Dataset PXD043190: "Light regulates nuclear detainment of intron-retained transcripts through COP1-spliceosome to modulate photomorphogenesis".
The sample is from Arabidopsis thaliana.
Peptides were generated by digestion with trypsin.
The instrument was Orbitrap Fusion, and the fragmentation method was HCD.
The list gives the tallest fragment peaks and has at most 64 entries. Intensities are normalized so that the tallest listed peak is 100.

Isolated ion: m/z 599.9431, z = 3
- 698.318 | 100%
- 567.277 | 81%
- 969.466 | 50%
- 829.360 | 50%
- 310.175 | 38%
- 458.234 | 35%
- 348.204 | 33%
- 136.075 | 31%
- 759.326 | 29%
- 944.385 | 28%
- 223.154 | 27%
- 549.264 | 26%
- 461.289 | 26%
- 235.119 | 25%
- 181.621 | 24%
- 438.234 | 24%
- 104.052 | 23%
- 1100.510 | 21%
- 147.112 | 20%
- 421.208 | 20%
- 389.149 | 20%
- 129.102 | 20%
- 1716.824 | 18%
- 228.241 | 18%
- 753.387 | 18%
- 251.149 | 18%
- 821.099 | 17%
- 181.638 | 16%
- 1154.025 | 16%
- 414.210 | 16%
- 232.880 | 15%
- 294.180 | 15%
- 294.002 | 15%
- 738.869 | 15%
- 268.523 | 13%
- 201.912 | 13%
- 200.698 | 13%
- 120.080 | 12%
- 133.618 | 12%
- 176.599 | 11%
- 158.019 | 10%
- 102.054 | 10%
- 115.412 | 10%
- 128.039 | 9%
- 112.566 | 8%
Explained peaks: 102.054 -> imm(E), 104.052 -> imm(M), 129.102 -> y1-H2O, 136.075 -> imm(Y), 147.112 -> y1, 223.154 -> HI-CO internal, 235.119 -> PH internal, 251.149 -> HI internal, 310.175 -> y2, 348.204 -> b3, 389.149 -> MEQ internal, 421.208 -> y3-NH3, 438.234 -> y3, 461.289 -> b4, 549.264 -> y4-H2O, 567.277 -> y4, 698.318 -> y5, 753.387 -> b6, 829.360 -> y6, 944.385 -> y7, 969.466 -> b8, 1100.510 -> b9
Matches:
1. LPHIYETDMMEQYK, near certain, 99%
Mods: none
Theoretical neutral mass: 1796.8113 Da
Precursor error: -2.2 ppm
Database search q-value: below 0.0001
Precursor neutral mass: 1796.807 Da